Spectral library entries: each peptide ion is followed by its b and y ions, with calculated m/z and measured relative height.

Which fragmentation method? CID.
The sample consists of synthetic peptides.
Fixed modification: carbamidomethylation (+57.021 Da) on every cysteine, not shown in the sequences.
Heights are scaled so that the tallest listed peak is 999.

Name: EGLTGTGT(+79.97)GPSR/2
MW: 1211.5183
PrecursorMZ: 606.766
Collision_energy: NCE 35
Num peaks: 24
175.119 20 y1
187.071 90 b2
262.151 30 y2
300.155 110 b3
327.634 20 y6²⁺
359.204 150 y3
378.158 20 y7²⁺
401.203 160 b4
406.669 40 y8²⁺
416.225 609 y4
457.192 669 y9²⁺
458.225 60 b5
513.734 270 y10²⁺
542.245 180 y11²⁺
559.272 100 b6
597.239 420 y5
616.294 20 b7
654.261 639 y6
755.308 380 y7
797.308 30 b8
812.330 999 y8
854.329 20 b9
913.378 529 y9
1038.414 40 b11

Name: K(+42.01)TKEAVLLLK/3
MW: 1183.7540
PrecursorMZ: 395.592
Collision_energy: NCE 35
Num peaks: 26
147.113 40 y1
187.144 10 y3²⁺
200.631 20 b3²⁺
243.686 200 y4²⁺
260.197 160 y2
265.153 40 b4²⁺
272.160 30 b2
293.220 80 y5²⁺
300.671 160 b5²⁺
328.739 20 y6²⁺
350.205 440 b6²⁺
373.281 480 y3
400.255 10 b3
406.747 80 b7²⁺
457.308 30 y8²⁺
463.289 70 b8²⁺
486.365 999 y4
507.832 30 y9²⁺
519.832 10 b9²⁺
529.298 50 b4
585.433 120 y5
600.335 270 b5
656.471 40 y6
699.404 240 b6
812.488 50 b7
925.572 20 b8

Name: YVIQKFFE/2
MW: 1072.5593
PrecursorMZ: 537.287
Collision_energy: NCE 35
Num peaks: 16
263.139 390 b2
295.129 110 y2
376.223 70 b3
390.226 20 b6²⁺
406.221 250 y6²⁺
442.197 30 y3
455.755 30 y7²⁺
463.760 80 b7²⁺
504.282 80 b4
570.292 120 y4
632.377 30 b5
698.351 220 y5
779.445 100 b6
811.435 999 y6
910.503 30 y7
926.513 180 b7

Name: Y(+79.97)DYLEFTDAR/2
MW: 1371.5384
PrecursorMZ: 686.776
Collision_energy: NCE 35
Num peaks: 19
246.156 160 y2
359.064 80 b2
361.183 130 y3
426.217 10 y7²⁺
462.231 420 y4
507.748 60 y8²⁺
522.127 340 b3
565.262 20 y9²⁺
609.299 999 y5
635.211 340 b4
738.342 889 y6
764.254 549 b5
851.426 360 y7
911.322 240 b6
1012.370 90 b7
1014.489 150 y8
1127.397 60 b8
1129.516 20 y9
1198.434 50 b9

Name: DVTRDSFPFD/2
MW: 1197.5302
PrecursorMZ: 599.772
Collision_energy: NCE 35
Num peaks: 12
281.113 30 y2
378.166 719 y3
459.719 160 b8²⁺
472.251 20 b4
492.725 30 y8²⁺
525.234 60 y4
533.254 250 b9²⁺
542.259 10 y9²⁺
674.310 60 b6
821.379 999 b7
984.442 50 y8
1065.500 10 b9

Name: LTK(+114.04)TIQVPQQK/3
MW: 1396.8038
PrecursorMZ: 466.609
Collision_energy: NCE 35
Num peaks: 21
215.139 40 b2
250.645 220 y4²⁺
300.179 70 y5²⁺
336.208 70 b5²⁺
364.208 120 y6²⁺
400.237 250 b6²⁺
403.230 10 y3
420.751 20 y7²⁺
449.771 500 b7²⁺
457.277 40 b3
500.283 999 y4
558.325 20 b4
562.327 10 b9²⁺
592.343 100 y9²⁺
599.351 260 y5
626.356 40 b10²⁺
642.867 60 y10²⁺
671.409 90 b5
727.410 90 y6
799.467 100 b6
898.536 60 b7

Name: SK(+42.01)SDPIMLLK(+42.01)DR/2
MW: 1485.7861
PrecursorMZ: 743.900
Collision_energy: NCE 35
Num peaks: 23
258.145 190 b2
290.146 80 y2
345.177 110 b3
401.194 20 b7²⁺
457.736 10 b8²⁺
460.251 569 y3
514.278 20 b9²⁺
557.257 20 b5
573.336 430 y4
615.332 20 y10²⁺
656.844 10 b11²⁺
670.341 210 b6
686.420 300 y5
700.384 50 y11²⁺
801.381 170 b7
817.460 340 y6
914.465 260 b8
930.544 30 y7
1027.597 999 y8
1142.624 240 y9
1197.655 130 b10
1229.656 679 y10
1312.682 70 b11

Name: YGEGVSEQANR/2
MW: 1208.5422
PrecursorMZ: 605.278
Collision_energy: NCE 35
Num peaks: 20
221.092 50 b2
289.162 50 y2
350.135 80 b3
360.199 80 y3
407.156 50 b4
488.258 260 y4
495.236 80 y9²⁺
506.225 180 b5
523.747 50 y10²⁺
593.257 20 b6
617.300 130 y5
704.332 999 y6
722.299 30 b7
803.401 90 y7
850.358 30 b8
860.422 250 y8
921.395 30 b9
989.465 30 y9
1035.438 20 b10
1046.486 20 y10